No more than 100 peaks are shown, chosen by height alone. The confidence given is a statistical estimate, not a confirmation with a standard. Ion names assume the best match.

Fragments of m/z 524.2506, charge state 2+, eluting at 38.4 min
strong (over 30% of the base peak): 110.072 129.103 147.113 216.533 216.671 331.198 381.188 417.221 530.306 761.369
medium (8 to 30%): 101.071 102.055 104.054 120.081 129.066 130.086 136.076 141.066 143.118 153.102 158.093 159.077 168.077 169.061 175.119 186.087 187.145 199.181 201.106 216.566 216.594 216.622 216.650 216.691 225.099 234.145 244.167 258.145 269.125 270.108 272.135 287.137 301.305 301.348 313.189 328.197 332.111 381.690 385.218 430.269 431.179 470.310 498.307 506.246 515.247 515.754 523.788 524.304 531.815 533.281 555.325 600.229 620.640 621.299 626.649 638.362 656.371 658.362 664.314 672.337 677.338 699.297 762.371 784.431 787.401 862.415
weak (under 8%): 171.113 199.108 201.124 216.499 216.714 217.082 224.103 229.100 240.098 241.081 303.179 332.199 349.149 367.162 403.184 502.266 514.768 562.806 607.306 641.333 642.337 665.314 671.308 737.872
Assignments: y1 (147.113) | y2 (234.145) | y3 (331.198) | y4 (430.269) | y5 (533.281) | y6 (664.314) | y7 (761.369) | y7++ (381.188) | y8 (862.415) | b2 (186.087) | b3 (287.137) | y1-H2O (129.103) | y1-NH3 (130.086) | y3-H2O (313.189) | b2-H2O (168.077) | b2-NH3 (169.061) | b3-H2O (269.125) | b3-NH3 (270.108) | b4-NH3 (367.162) | b6-H2O (600.229) | b7-H2O (699.297) | a1 (101.071) | a2 (158.093) | prec-H2O++ (515.247) | PMC internal (332.111) | PMCV internal (431.179) | M immonium (104.054) | y3 M+1 (332.199) | y7++ M+1 (381.690) | y6 M+1 (665.314) | y7 M+1 (762.371)
Potential peptides:
1. QGTPMCVPSK - very high, 99%
Molecular formula: C43H74N12O14S2; Theoretical neutral mass: 1046.4889 Da; Protein: Eukaryotic translation initiation factor 5B (Eif5b, Q05D44); Location: 1117-1126; Organism: Mus musculus; Precursor neutral mass: 1046.487 Da; Residues whose order the peaks leave open: Q1-G2

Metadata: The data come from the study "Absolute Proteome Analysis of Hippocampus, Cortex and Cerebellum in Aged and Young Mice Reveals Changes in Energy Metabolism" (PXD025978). In terms of species, the sample is from Mus musculus. Sample conditions: strain: C57BL/10J; extract: SDS lysate, MED FASP LysC and trypsin digest. Proteolysis: trypsin. The instrument was Q Exactive HF, and the fragmentation method was HCD.